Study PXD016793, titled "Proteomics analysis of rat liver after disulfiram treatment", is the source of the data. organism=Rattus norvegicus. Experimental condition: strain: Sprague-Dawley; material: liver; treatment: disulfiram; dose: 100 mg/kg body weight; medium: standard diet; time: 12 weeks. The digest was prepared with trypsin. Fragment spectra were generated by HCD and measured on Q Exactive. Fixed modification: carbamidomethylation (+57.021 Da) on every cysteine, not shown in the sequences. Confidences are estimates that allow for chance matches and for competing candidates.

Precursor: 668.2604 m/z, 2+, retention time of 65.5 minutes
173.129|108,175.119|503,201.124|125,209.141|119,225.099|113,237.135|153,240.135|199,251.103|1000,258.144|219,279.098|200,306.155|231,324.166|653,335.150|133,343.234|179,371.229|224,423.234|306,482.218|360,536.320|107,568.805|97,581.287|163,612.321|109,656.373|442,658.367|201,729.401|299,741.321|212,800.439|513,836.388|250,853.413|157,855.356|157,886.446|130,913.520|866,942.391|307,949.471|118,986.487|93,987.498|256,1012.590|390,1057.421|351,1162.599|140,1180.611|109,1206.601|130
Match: DYDSNCVFCR
Posterior probability: 99%
Other contenders: nothing close
Formula: C54H78N16O20S2
Monoisotopic mass: 1334.5020 Da
Cleavages seen: 8 of 9
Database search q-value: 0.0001
Species: Rattus norvegicus
Precursor neutral mass: 1334.506 Da
Assignments:
175.12,y1
251.10,a2
279.10,b2
335.15,y2
482.22,y3
581.29,y4
741.32,y5
855.36,y6
942.39,y7
1057.42,y8